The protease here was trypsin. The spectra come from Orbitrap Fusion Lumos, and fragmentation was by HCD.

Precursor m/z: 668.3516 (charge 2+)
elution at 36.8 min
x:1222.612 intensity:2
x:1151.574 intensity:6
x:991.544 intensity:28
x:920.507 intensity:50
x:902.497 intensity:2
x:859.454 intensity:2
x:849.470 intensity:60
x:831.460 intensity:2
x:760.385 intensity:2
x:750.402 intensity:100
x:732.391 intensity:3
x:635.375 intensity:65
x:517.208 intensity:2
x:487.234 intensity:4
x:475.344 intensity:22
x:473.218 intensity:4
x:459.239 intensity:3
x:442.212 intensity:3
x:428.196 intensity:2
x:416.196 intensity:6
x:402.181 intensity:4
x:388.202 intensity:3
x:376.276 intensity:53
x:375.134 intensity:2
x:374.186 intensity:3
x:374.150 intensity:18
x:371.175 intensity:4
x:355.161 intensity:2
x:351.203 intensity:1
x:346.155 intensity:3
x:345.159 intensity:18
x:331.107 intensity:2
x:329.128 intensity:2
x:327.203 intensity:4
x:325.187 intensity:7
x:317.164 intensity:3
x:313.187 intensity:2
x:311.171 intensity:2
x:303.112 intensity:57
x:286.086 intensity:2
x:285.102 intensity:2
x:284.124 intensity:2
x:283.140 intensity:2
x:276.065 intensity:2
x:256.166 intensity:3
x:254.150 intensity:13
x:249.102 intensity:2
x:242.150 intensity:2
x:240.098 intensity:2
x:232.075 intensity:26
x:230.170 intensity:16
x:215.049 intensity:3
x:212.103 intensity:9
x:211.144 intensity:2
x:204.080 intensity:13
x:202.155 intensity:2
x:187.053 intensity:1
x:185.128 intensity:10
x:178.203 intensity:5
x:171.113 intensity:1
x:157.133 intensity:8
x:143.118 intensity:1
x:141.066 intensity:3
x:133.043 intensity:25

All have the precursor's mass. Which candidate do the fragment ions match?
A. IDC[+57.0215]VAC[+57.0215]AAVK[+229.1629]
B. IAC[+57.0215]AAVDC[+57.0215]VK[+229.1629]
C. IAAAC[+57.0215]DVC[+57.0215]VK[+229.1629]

B (IAC[+57.0215]AAVDC[+57.0215]VK[+229.1629]).

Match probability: 99%
What each peak is:
| m/z | ion |
|---|---|
| 750.402 | y4 |
| 635.375 | y3 |
| 849.470 | y5 |
| 303.112 | int. AC[+57.0215]A |
| 376.276 | y1 |
| 920.507 | y6 |
| 991.544 | y7 |
| 232.075 | int. AC[+57.0215] |
| 133.043 | C(cam) immonium |
| 475.344 | y2 |
| 345.159 | b3 |
| 374.150 | int. AC[+57.0215]AA |
| 230.170 | whole tag |
| 204.080 | int. AC[+57.0215]-CO |
| 185.128 | b2 |
| 157.133 | a2 |
| 1151.574 | y8 |
| 416.196 | b4 |
| 487.234 | b5 |
| 402.181 | int. C[+57.0215]AAV |
| 732.391 | y4-H2O |
| 459.239 | a5 |
| 317.164 | a3 |
| 388.202 | a4 |
| 242.150 | int. AAV |
| 1222.612 | y9 |
| 375.134 | int. VDC[+57.0215] |
| 276.065 | int. DC[+57.0215] |
| 831.460 | y5-H2O |
| 902.497 | y6-H2O |
| 143.118 | int. AV-CO |
| 171.113 | int. AV |